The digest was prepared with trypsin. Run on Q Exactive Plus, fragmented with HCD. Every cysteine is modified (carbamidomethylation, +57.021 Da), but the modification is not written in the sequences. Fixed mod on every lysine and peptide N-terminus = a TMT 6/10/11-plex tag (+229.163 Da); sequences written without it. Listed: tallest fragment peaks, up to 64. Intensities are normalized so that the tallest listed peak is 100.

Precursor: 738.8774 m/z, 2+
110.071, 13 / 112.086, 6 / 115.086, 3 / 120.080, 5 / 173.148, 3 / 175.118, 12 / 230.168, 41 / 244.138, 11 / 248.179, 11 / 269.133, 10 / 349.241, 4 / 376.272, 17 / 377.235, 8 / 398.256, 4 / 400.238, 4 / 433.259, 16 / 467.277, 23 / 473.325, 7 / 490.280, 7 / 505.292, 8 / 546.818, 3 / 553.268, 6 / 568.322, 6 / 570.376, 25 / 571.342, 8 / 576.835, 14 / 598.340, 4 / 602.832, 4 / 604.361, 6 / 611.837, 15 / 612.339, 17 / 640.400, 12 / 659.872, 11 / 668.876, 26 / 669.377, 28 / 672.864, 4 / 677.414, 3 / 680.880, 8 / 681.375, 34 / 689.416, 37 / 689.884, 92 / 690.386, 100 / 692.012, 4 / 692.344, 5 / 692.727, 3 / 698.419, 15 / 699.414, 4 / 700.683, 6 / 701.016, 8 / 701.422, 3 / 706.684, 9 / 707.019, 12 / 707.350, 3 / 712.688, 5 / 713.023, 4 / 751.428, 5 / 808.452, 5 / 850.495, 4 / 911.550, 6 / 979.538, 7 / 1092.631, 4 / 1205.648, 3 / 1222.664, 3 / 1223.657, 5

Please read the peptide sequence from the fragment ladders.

Precursor m/z = 738.8774, charge = 2+, neutral mass = 1475.740 Da.

b series, read from the N-terminus, starting from a proton (1.007):
b1 377.235: +376.228 = F with the terminal +229.16
b2 505.292: +128.057 = Q
b3 604.361: +99.069 = V
b4 751.428: +147.067 = F
b5 850.495: +99.067 = V
b6 979.538: +129.043 = E
From the last b ion to the whole peptide (MH+, less water): 479.20 = residues left unassigned

What the steps support is FQVFVE[479.20 Da]; they leave the rest open.

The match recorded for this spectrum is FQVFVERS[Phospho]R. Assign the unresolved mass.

- RS[Phospho]R: calculated 479.201, observed 479.20
Calculated mass 1475.749 Da; observed 1475.740 Da.

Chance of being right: 90%
Matched peaks:
175.12  y1
377.24  b1
505.29  b2
604.36  b3
751.43  b4
850.50  b5
979.54  b6
568.32  b7++
244.14  y2-H3PO4
400.24  y3-H3PO4
602.83  b8-H3PO4++
349.24  a1
689.88  parent-H3PO4++
112.09  imm R-NH3
120.08  imm F
230.17  tag ion
690.39  parent-H3PO4++ iso1